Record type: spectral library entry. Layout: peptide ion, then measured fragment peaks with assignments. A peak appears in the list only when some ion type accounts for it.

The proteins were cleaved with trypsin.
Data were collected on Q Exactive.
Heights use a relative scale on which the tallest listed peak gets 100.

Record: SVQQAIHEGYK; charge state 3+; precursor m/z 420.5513
picco 101.0714: 9 "immonium Q"
picco 110.0717: 22 "immonium H"
picco 129.1025: 20 "y1-H2O"
picco 130.0866: 13 "y1-NH3"
picco 136.0761: 17 "immonium Y"
picco 147.1130: 17 "y1"
picco 159.1131: 100 "a2"
picco 187.1081: 16 "b2"
picco 239.1141: 8 "int(HE-CO)"
picco 251.1499: 4 "int(IH)"
picco 267.1089: 4 "int(HE)"
picco 310.1785: 3 "y2"
picco 317.1528: 8 "y5²⁺"
picco 367.1992: 10 "y3"
picco 464.2379: 6 "y8-H2O²⁺"
picco 464.7330: 9 "y8-NH3²⁺"
picco 478.2288: 5 "y4-H2O"
picco 496.2409: 13 "y4"
picco 528.2682: 16 "y9-H2O²⁺"
picco 528.7644: 17 "y9-NH3²⁺"
picco 633.3010: 19 "y5"
picco 746.3743: 6 "y6"
picco 817.4138: 10 "y7"
Posterior probability: 99%

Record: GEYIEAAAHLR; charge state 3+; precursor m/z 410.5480
picco 102.0554: 22 "immonium E"
picco 110.0717: 33 "immonium H"
picco 115.0871: 16 "int(AA-CO)"
picco 136.0758: 100 "immonium Y"
picco 143.0818: 9 "int(AA)"
picco 159.0768: 42 "a2"
picco 175.1192: 25 "y1"
picco 187.0715: 19 "b2"
picco 213.1345: 11 "y3²⁺"
picco 215.1398: 13 "int(IE-CO)"
picco 243.1343: 12 "int(IE)"
picco 248.6530: 6 "y4²⁺"
picco 249.1597: 45 "int(YI-CO)"
picco 251.1507: 6 "int(HL)"
picco 277.1548: 11 "int(YI)"
picco 284.1701: 6 "y5²⁺"
picco 288.2034: 10 "y2"
picco 319.6910: 11 "y6²⁺"
picco 375.2069: 24 "y7-H2O²⁺"
picco 425.2648: 14 "y3"
picco 496.2996: 18 "y4"
picco 567.3366: 23 "y5"
picco 638.3745: 37 "y6"
picco 749.4077: 6 "y7-H2O"
picco 767.4156: 54 "y7"
Posterior probability: 99%

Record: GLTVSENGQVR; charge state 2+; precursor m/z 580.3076
picco 101.0716: 7 "immonium Q"
picco 143.1181: 39 "a2"
picco 171.1129: 31 "b2"
picco 173.1288: 41 "int(TV-CO)"
picco 175.1193: 23 "y1"
picco 183.1131: 10 "int(TV-H2O)"
picco 200.1400: 4 "int(QV-CO)"
picco 201.1237: 12 "int(TV)"
picco 217.0823: 5 "int(SE)"
picco 228.1345: 15 "int(QV)"
picco 254.1502: 46 "b3-H2O"
picco 272.1609: 29 "b3"
picco 274.1878: 7 "y2"
picco 353.2201: 10 "b4-H2O"
picco 459.2679: 26 "y4"
picco 556.2851: 3 "y5-NH3"
picco 573.3121: 20 "y5"
picco 702.3528: 17 "y6"
picco 772.3574: 10 "y7-NH3"
picco 789.3859: 100 "y7"
picco 888.4557: 28 "y8"
picco 989.5051: 15 "y9"
Posterior probability: 99%

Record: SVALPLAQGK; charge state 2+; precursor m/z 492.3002
picco 101.0716: 18 "immonium Q"
picco 129.1024: 63 "y1-H2O"
picco 130.0866: 31 "y1-NH3"
picco 147.1129: 47 "y1"
picco 159.1130: 100 "a2"
picco 169.0975: 12 "b2-H2O"
picco 186.1246: 15 "y2-H2O"
picco 187.1078: 83 "b2"
picco 204.1364: 12 "y2"
picco 258.1424: 60 "b3"
picco 282.1810: 17 "int(ALP)"
picco 307.1870: 16 "y6²⁺"
picco 332.1961: 13 "y3"
picco 403.2314: 30 "y4"
picco 410.2406: 17 "int(PLAQ)"
picco 516.3159: 14 "y5"
picco 613.3681: 92 "y6"
picco 726.4589: 12 "y7"
picco 797.4899: 21 "y8"
Posterior probability: 99%